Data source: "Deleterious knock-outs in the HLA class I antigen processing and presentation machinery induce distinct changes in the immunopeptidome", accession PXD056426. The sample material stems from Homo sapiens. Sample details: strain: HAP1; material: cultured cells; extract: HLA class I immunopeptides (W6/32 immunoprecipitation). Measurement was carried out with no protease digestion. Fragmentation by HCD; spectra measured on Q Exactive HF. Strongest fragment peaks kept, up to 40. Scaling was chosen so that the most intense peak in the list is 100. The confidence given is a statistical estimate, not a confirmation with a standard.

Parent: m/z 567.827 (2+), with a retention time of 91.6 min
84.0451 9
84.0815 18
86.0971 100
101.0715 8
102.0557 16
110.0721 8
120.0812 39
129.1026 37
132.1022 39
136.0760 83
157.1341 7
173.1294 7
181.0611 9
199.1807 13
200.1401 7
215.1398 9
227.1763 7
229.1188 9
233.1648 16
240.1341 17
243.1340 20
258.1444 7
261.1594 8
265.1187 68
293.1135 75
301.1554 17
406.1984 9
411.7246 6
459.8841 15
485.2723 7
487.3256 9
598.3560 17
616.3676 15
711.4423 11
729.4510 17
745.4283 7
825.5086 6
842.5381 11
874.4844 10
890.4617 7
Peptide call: YEIIEKNLL
Certainty: near certain, 99%
Runners-up: none found
Modified residues: none
Theoretical neutral mass: 1133.6332 Da
Matched intensity: 72%
Bond coverage: 6 of 8
Stretches of unproven order: Y1-E2, K6-N7
Marked peaks: 132.1022 [y1 +L] | 487.3256 [y4 +KNL] | 616.3676 [y5 +E] | 729.4510 [y6 +I] | 842.5381 [y7 +I] | 293.1135 [b2 +YE] | 406.1984 [b3 +I] | 890.4617 [b7] | 227.1763 [y2-H2O] | 598.3560 [y5-H2O] | 711.4423 [y6-H2O] | 825.5086 [y7-NH3] | 265.1187 [a2] | 215.1398 [EI-CO internal] | 240.1341 [EK-H2O internal] | 243.1340 [EI internal] | 258.1444 [EK internal] | 485.2723 [IEKN internal] | 84.0451 [imm. E-H2O] | 84.0815 [imm. K-NH3] | 86.0971 [imm. L/I] | 102.0557 [imm. E] | 136.0760 [imm. Y]